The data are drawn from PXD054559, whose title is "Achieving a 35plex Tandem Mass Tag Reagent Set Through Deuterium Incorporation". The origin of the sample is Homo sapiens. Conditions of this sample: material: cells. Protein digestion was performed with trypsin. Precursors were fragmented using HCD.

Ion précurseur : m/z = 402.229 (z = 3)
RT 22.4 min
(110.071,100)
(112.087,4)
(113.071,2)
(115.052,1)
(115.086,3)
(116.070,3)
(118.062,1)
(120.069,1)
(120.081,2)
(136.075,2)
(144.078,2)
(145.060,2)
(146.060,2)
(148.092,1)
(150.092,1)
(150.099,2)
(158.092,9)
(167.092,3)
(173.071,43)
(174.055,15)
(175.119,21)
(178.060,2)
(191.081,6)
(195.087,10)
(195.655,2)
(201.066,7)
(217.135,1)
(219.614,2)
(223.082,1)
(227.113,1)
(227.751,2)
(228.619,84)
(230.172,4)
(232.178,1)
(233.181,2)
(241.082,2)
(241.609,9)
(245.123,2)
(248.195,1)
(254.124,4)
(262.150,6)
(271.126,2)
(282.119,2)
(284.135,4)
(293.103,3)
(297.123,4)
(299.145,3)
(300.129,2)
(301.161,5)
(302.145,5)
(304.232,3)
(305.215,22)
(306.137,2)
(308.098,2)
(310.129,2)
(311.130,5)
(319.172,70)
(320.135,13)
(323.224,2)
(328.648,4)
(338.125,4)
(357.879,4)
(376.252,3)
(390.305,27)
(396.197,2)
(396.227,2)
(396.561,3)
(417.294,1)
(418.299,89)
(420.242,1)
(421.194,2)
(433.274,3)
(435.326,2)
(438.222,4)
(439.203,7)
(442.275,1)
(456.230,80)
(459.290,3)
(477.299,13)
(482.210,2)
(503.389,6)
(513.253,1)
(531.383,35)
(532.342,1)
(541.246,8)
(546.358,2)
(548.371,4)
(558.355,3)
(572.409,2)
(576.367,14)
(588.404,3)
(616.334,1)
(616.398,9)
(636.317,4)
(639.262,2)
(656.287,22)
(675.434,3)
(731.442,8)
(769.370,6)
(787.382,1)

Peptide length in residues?
Peptide length = 7 residues.

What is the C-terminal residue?
R, arginine.

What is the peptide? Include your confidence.
[TMTpro]-LLW[Dioxidation]HGSR
Est. probability: 90%
Close rivals: nothing close

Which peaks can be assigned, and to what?
y1+ = 175.119, y2+ = 262.150, y3+ = 319.172, y4+ = 456.230, y4++ = 228.619, y6+ = 787.382, b1+ = 418.299, b2+ = 531.383, y1-NH3+ = 158.092, y2-NH3+ = 245.123, y3-H2O+ = 301.161, y3-NH3+ = 302.145, y4-H2O+ = 438.222, y4-NH3+ = 439.203, y4-H2O++ = 219.614, y5-H2O+ = 656.287, y5-H2O++ = 328.648, y6-H2O+ = 769.370, b3-H2O+ = 731.442, a1+ = 390.305, a2+ = 503.389, precursor-H2O+++ = 396.227, GS internal = 145.060, HG-CO internal = 167.092, HG internal = 195.087, HGS internal = 282.119, imm(H) = 110.071, imm(R-NH3) = 112.087, tag ion = 305.215, precursor-H2O+++ 13C = 396.561

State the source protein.
Poly [ADP-ribose] polymerase 2 (PARP2, Q9UGN5), residues 425 to 431 (other genes whose proteins hold it: 1).

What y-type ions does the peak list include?
y1, y2, y3, y4 and y6.

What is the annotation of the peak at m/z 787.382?
The peak at m/z 787.382 belongs to y6+, i.e. the last 6 residues (LWHGSR), charge 1+.